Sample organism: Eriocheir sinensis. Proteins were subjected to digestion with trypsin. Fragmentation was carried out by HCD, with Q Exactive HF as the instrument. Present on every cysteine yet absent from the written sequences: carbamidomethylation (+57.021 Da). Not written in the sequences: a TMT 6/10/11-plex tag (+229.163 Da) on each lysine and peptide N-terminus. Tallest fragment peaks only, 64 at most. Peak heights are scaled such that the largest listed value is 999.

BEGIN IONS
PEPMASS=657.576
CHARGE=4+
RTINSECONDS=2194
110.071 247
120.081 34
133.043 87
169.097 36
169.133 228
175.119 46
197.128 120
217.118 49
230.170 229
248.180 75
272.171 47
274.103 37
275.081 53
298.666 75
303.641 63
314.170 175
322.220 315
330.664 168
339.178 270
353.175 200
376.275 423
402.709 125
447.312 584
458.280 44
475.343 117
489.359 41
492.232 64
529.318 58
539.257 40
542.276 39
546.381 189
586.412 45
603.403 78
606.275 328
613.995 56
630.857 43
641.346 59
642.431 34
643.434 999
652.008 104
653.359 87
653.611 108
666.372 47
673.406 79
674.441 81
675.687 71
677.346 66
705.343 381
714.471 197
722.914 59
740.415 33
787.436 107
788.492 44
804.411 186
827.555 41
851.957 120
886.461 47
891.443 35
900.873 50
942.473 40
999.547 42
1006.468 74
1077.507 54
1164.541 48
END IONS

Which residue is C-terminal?
Lysine, symbol K.

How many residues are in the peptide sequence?
20 residues long.

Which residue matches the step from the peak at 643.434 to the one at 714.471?
The separation is 71.037, consistent with alanine (A) at residue mass 71.037.

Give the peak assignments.
| m/z | ion |
|---|---|
| 376.275 | y1 |
| 447.312 | y2 |
| 546.381 | y3 |
| 643.434 | y4 |
| 322.220 | y4^2+ |
| 714.471 | y5 |
| 827.555 | y6 |
| 492.232 | b2 |
| 606.275 | b3 |
| 705.343 | b4 |
| 804.411 | b5 |
| 891.443 | b6 |
| 1006.468 | b7 |
| 1077.507 | b8 |
| 1164.541 | b9 |
| 542.276 | b3-CH4SO |
| 641.346 | b4-CH4SO |
| 740.415 | b5-CH4SO |
| 942.473 | b7-CH4SO |
| 677.346 | a4 |
| 169.097 | int(AP) |
| 169.133 | int(PV-CO) |
| 197.128 | int(PV) |
| 274.103 | int(SN(+0.98)A) |
| 275.081 | int(NC) |
| 133.043 | imm(C(cam)) |
| 230.170 | tag ion |

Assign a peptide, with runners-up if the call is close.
{"DM(+15.99)NVVSN(+0.98)ASCTTNCLAPVAK": "99%"}

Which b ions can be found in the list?
b2, b3, b4, b5, b6, b7, b8 and b9.

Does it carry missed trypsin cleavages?
Zero missed sites.